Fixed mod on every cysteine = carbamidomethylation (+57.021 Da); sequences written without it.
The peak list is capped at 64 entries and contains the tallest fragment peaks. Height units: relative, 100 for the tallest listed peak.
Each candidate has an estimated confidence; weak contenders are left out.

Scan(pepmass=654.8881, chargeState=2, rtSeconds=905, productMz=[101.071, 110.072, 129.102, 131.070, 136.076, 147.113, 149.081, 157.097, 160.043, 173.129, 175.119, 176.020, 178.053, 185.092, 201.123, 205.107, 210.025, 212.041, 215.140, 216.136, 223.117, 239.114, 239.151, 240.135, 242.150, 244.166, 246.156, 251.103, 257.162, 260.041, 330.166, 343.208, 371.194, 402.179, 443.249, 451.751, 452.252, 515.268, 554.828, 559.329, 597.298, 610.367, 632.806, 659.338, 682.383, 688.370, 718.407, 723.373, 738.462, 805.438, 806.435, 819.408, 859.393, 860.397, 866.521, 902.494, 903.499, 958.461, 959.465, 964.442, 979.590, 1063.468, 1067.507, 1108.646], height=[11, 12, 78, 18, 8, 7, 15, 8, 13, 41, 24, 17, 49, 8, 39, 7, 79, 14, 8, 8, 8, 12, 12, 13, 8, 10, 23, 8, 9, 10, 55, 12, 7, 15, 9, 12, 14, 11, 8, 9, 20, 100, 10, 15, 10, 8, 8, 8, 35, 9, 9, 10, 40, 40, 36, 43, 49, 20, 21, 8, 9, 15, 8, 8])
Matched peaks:
175.119: y1 +R
343.208: y3 +AP
610.367: y6 +PAV
738.462: y7 +K
866.521: y8 +Q
1108.646: y10 +EI
554.828: y10^2
201.123: b2 +SL
330.166: b3 +E
443.249: b4 +I
682.383: b6-17
173.129: a2
242.150: int. AVA
371.194: int. EIQ
101.071: Imm-Q
Possible peptides:
#1 SLEIQKPAVAPR: firm, 99%
Calculated mass: 1307.7561 Da; Mass error: +4.2 ppm; Matched intensity: 32%; Bonds covered: 7 of 11; Protein match: Protein PRRC2A (Prrc2a, Q7TSC1); Position in protein: 30-41; Organism: Mus musculus; Measured neutral mass: 1307.762 Da; Order not shown by the fragments: S1-L2, P7-V9, A10-P11

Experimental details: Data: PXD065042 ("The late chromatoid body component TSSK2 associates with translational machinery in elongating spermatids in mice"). In terms of species, the sample is from Mus musculus. Sample details: strain: C57BL/6; material: testis lysate; treatment: anti-TSSK2 immunoprecipitation; extract: co-immunoprecipitation on Protein G beads. The digest was prepared with trypsin. Spectra from Q Exactive HF, fragmentation method HCD.